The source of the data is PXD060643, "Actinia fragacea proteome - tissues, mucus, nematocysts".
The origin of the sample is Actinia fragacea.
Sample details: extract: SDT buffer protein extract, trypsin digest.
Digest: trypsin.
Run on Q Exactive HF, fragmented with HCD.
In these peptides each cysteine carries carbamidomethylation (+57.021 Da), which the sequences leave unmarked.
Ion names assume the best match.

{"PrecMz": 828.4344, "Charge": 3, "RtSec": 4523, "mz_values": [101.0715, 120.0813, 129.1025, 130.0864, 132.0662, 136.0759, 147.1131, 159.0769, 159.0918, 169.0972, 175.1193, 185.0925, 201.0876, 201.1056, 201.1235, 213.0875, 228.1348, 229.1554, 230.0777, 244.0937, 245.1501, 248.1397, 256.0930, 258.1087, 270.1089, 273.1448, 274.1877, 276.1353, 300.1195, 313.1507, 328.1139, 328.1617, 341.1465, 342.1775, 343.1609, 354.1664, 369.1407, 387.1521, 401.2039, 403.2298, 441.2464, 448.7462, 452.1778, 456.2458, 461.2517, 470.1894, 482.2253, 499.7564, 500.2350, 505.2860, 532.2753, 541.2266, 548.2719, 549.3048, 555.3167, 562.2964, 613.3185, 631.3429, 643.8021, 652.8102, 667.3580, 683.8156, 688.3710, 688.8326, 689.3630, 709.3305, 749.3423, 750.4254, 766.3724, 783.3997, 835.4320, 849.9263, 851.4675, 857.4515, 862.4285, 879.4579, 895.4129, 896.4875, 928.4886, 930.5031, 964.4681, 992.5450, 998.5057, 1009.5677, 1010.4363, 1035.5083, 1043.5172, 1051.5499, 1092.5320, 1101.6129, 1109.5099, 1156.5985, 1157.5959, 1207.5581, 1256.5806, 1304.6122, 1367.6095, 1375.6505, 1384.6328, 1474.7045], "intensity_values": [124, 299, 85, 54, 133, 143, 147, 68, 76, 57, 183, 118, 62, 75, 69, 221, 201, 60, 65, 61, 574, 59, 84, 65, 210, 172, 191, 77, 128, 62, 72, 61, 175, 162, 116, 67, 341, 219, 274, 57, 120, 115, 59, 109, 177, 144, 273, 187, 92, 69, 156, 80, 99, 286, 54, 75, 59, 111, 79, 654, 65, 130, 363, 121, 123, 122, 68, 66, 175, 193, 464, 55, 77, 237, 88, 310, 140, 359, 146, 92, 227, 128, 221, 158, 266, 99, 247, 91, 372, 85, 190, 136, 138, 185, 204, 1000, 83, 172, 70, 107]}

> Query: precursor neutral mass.
Taking the proton mass 1.00728 off the m/z and then multiplying by 3 gives 2482.281 Da.

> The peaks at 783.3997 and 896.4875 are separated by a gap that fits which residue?
A gap of 113.0878 fits leucine or isoleucine (L/I), residue mass 113.0841.

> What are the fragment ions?
120.0813 [imm(F)], 169.0972 [int(AP)], 175.1193 [y1], 185.0925 [int(PD-CO)], 201.0876 [int(AE)], 213.0875 [int(PD)], 228.1348 [b2], 230.0777 [int(DN)], 244.0937 [int(DGA)], 258.1087 [int(GAE)], 270.1089 [int(PDG)], 274.1877 [y2], 328.1617 [int(NNV)], 341.1465 [int(APDG)], 342.1775 [b3], 343.1609 [int(LDN)], 403.2298 [y3], 441.2464 [b4], 456.2458 [int(LDNL)], 470.1894 [int(PDGAE)], 532.2753 [y4], 631.3429 [y5], 643.8021 [y12-H2O^2], 652.8102 [y12^2], 766.3724 [b7-NH3], 783.3997 [b7], 835.4320 [y7], 879.4579 [b8-NH3], 896.4875 [b8], 964.4681 [y8], 992.5450 [b9-NH3], 1009.5677 [b9], 1035.5083 [y9], 1092.5320 [y10], 1207.5581 [y11], 1304.6122 [y12], 1375.6505 [y13]

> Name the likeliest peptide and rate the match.
INNVLDNLIVAPDGAEFGVEEVR, probability 99%

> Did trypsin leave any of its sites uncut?
The peptide contains none.